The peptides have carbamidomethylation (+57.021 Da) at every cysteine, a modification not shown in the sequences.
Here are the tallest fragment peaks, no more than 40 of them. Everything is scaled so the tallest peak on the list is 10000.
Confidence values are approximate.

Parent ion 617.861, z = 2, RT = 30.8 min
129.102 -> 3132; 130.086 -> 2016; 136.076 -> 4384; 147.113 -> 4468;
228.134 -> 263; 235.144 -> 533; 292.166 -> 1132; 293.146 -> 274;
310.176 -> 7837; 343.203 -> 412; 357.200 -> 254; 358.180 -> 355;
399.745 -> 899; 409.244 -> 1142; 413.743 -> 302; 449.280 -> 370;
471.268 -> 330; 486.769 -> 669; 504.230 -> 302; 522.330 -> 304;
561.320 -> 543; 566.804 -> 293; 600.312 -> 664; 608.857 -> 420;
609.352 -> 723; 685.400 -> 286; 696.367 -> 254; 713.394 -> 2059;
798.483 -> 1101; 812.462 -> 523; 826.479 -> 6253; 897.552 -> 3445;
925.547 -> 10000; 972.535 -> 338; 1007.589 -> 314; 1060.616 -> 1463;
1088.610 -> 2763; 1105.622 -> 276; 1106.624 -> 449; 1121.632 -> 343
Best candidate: INSRELLVYK
ID confidence: very high
Mods: none | Molecular formula: C56H95N15O16 | Monoisotopic mass: 1233.7081 Da | Measured neutral mass: 1233.707 Da
Peak identities: 129.102 [y1-H2O], 130.086 [y1-NH3], 136.076 [imm Y], 147.113 [y1], 228.134 [b2], 292.166 [y2-H2O], 310.176 [y2], 357.200 [b6++], 409.244 [y3], 413.743 [b7++], 471.268 [b4], 522.330 [y4], 561.320 [y9++], 600.312 [b5], 608.857 [parent-H2O++], 609.352 [parent-NH3++], 685.400 [a6], 696.367 [b6-NH3], 713.394 [b6], 798.483 [a7], 826.479 [b7], 897.552 [a8], 925.547 [b8], 1007.589 [y8], 1060.616 [a9], 1088.610 [b9], 1121.632 [y9]

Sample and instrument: Fragmentation type: HCD. Origin: chemical peptide synthesis.